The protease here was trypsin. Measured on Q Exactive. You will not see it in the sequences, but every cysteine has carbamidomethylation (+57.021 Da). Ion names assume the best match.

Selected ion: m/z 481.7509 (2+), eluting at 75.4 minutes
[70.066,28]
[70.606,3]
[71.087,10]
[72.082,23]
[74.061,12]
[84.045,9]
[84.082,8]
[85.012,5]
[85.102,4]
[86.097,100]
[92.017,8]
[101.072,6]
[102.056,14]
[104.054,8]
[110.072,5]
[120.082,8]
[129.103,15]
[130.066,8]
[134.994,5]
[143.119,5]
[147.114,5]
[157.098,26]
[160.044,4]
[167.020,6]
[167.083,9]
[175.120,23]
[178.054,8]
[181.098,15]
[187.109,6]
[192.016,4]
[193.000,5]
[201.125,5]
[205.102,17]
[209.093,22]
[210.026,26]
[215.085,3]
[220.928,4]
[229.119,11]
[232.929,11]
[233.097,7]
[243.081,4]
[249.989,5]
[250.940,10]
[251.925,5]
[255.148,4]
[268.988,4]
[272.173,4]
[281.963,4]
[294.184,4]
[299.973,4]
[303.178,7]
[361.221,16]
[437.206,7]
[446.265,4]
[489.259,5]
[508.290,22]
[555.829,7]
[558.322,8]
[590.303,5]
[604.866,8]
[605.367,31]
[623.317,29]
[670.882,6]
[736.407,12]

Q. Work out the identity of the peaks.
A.
m/z 175.120: y1+ +R
m/z 361.221: y3+ +SV
m/z 508.290: y4+ +F
m/z 623.317: y5+ +D
m/z 736.407: y6+ +I
m/z 209.093: b2-H2O+
m/z 437.206: b4-H2O+
m/z 102.056: a1+
m/z 187.109: internal SV
m/z 201.125: internal ID-CO
m/z 229.119: internal ID
m/z 70.066: imm P
m/z 72.082: imm V
m/z 84.045: imm E-H2O
m/z 86.097: imm L/I
m/z 120.082: imm F

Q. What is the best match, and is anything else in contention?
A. EPIDFSVR (prob. 99%)